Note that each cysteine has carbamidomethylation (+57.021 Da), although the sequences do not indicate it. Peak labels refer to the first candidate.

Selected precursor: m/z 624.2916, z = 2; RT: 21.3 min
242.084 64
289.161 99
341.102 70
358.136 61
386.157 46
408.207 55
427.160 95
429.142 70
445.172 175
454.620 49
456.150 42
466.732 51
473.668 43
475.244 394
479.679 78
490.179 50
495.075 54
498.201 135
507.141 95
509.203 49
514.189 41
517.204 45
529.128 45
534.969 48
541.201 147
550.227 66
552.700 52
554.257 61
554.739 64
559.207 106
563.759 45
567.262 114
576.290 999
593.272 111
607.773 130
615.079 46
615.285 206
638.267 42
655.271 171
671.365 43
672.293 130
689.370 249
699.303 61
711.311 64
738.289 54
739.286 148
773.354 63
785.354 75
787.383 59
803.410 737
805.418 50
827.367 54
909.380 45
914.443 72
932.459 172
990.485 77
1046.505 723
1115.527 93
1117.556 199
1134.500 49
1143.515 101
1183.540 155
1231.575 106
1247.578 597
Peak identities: 289.161 is y2 +NR | 475.244 is y3 +W | 576.290 is y4 +T | 689.370 is y5 +I | 803.410 is y6 +N | 932.459 is y7 +E | 466.732 is y7^2 | 1046.505 is y9 +GG | 567.262 is y10^2 +S | 445.172 is b5 | 559.207 is b6 +N | 672.293 is b7 +I | 773.354 is b8 +T | 671.365 is y5-18 | 914.443 is y7-18 | 1115.527 is y10-18 | 427.160 is b5-18 | 541.201 is b6-18 | 655.271 is b7-17 | 615.285 is p-18^2 | 1247.578 is p | 358.136 is GGEN internal
Best match: NSGGENITWNR (99%)
Monoisotopic mass: 1246.5691 Da | Error: -0.3 ppm | Matched intensity: 65% | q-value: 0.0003 | From protein: SusC-like TonB-dependent receptor (Fjoh_0403, A5FMY7) | Species: Flavobacterium johnsoniae

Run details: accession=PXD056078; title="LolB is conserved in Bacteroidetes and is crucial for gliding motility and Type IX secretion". Organism(s): Flavobacterium johnsoniae. The sample was digested using trypsin. Instrument | timsTOF Pro.